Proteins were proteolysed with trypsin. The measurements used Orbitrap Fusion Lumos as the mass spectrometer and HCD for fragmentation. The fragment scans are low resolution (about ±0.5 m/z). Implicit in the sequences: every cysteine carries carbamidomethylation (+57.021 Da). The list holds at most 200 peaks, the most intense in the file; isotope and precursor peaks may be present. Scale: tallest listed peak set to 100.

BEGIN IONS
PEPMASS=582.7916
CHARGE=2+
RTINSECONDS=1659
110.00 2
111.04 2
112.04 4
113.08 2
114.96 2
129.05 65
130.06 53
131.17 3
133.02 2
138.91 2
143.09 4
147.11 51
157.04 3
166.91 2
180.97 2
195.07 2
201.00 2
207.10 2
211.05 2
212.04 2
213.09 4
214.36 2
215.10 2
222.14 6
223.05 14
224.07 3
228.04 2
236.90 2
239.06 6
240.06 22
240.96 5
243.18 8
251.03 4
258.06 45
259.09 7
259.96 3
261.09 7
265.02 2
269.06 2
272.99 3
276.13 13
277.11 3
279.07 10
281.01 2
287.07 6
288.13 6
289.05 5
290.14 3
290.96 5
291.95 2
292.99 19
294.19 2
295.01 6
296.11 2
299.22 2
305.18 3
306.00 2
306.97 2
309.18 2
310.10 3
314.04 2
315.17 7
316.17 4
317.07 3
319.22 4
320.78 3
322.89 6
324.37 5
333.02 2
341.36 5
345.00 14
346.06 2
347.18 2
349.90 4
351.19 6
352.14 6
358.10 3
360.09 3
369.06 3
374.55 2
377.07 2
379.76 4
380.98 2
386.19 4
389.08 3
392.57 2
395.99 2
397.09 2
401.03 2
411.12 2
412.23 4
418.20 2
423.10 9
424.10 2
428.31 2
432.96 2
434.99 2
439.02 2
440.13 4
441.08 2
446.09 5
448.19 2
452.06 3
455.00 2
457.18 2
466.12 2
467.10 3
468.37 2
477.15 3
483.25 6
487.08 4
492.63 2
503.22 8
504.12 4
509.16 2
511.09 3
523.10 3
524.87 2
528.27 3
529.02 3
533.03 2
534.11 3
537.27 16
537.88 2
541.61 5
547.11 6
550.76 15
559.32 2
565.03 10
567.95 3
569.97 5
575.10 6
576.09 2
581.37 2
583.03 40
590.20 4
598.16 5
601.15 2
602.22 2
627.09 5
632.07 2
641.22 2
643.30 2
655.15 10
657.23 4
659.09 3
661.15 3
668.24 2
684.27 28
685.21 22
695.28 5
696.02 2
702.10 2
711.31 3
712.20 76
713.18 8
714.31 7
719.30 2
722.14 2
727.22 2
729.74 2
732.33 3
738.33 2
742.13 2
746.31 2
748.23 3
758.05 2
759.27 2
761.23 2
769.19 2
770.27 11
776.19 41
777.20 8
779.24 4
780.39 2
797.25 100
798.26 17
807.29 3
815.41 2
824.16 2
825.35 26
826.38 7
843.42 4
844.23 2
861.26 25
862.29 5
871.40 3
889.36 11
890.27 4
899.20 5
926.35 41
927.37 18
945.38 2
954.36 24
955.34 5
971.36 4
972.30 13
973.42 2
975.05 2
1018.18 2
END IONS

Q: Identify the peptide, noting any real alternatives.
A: M[Oxidation]REAASGGLEK, probability 0.99

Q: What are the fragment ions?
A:
ion	m/z
y1	147.11
y3	389.08
y4	446.09
y5	503.22
y6	590.20
y8	732.33
y9	861.26
b5	575.10
b8	776.19
b9	889.36
y1-H2O	129.05
y2-H2O	258.06
y5-H2O 2+	243.18
b2-NH3	287.07
b4-NH3	487.08
y2 or a2	276.13
b5 iso1	576.09
b8 iso1	777.20
y9 iso1	862.29
b9 iso1	890.27

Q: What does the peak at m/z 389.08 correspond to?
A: The peak at m/z 389.08 is the ion y3, which here means the last 3 residues (LEK), charge 1+.

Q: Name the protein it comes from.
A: Uncharacterized protein ORF79 (ORF79, F1D1A1, Vibrio phage), residues 48 to 58.

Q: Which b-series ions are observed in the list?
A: b5, b8 and b9.

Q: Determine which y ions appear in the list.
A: y1, y3, y4, y5, y6, y8 and y9.